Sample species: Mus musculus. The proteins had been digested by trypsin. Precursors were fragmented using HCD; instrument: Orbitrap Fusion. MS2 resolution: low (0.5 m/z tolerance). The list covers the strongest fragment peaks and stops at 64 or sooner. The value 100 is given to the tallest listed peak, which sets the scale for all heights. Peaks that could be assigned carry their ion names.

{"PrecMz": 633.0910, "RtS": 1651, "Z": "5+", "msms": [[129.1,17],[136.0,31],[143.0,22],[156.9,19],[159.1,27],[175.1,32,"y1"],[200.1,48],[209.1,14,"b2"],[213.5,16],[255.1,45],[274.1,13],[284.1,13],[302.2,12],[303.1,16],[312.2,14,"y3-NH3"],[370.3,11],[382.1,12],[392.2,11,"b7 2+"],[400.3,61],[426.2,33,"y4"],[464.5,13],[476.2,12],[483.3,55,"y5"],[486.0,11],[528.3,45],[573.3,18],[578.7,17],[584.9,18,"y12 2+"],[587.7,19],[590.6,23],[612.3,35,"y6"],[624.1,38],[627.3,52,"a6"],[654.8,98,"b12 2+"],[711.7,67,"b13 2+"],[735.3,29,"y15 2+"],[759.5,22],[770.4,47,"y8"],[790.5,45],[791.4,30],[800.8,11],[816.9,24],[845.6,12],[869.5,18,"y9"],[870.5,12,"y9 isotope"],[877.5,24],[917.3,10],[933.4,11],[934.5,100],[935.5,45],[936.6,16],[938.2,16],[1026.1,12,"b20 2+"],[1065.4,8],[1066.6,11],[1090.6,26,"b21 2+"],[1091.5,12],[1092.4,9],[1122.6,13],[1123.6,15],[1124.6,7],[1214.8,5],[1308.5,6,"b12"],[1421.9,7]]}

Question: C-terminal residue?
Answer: Arginine, i.e. R.

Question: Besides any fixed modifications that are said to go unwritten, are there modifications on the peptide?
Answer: None.

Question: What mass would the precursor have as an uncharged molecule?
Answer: Subtract 1.00728 from the m/z and multiply the result by 5: 3160.419 Da.

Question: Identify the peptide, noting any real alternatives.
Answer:
1. AHHHTAQHGDSEIPSSGDEGEIVSAEGPPGR	0.99